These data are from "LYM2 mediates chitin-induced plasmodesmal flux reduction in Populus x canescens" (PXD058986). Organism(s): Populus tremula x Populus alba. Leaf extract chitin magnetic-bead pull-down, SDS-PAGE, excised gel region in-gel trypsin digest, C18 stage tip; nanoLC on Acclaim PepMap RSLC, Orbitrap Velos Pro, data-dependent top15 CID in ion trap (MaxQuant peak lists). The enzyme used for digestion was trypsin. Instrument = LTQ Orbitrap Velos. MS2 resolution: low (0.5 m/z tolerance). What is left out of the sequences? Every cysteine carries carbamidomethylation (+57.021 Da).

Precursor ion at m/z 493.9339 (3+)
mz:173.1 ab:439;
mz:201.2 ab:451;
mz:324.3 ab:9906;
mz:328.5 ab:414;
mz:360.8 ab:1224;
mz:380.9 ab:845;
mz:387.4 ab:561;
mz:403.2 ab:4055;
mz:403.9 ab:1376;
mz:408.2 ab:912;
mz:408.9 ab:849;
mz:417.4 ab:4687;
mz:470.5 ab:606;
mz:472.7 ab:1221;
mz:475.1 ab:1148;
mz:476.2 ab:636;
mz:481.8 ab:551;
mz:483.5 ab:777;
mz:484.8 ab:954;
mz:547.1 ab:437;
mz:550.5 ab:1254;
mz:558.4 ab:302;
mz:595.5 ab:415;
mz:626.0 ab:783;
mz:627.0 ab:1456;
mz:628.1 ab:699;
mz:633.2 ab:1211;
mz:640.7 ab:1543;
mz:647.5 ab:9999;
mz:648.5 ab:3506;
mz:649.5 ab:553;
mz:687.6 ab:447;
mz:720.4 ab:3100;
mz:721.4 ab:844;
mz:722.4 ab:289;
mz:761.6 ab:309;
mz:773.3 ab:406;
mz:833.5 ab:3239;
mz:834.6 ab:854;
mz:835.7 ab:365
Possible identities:
- SLKEDM(ox)LPYLVR: possible, 45%
- SIKEDM(ox)LPYLVR: possible, 45%
What each peak is for the leading candidate:
173.1	a2
201.2	b2
324.3	y5²⁺
360.8	b6²⁺
380.9	y6²⁺
387.4	y3
417.4	b7²⁺
550.5	y4
640.7	y10²⁺
647.5	y5
648.5	y5 isotope
720.4	b6
721.4	b6 isotope
833.5	b7
834.6	b7 isotope